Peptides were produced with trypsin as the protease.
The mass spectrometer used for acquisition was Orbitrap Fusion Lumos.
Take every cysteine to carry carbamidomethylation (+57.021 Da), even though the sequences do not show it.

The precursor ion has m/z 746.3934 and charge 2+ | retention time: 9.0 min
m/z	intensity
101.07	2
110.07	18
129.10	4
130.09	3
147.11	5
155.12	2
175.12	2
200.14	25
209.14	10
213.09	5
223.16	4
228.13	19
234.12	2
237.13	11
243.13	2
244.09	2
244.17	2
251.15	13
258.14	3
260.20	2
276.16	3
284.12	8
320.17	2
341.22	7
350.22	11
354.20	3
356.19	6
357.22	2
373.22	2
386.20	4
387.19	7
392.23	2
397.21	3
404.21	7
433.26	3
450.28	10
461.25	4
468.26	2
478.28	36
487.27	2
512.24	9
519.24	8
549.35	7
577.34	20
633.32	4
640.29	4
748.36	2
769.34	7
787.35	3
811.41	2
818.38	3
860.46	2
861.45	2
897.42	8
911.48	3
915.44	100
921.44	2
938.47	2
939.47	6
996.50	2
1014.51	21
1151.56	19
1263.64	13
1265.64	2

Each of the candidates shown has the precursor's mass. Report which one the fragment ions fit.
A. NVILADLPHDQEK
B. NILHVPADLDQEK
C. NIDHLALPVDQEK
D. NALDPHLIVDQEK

Chosen: B (NILHVPADLDQEK). Match counts for b and y ions: 4 for A, 14 for B, 5 for C and 4 for D.

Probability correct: 99%
Fragment ions: Imm-Q (101.07), Imm-H (110.07), y1-H2O (129.10), y1-NH3 (130.09), y1 (147.11), a2 (200.14), int HV-CO (209.14), int LH-CO (223.16), b2 (228.13), int HV (237.13), int DQ (244.09), int LH (251.15), y2-H2O (258.14), y2 (276.16), int PAD (284.12), b3 (341.22), int LHV (350.22), b7++ (373.22), y3-H2O (386.20), y3-NH3 (387.19), int PADL (397.21), y3 (404.21), a4 (450.28), b4-NH3 (461.25), b4 (478.28), int PADLD (512.24), y4 (519.24), a5 (549.35), b5 (577.34), int PADLDQ (640.29), y7 (818.38), b8 (860.46), y8-H2O (897.42), y8 (915.44), y9-H2O (996.50), y9 (1014.51), y10 (1151.56)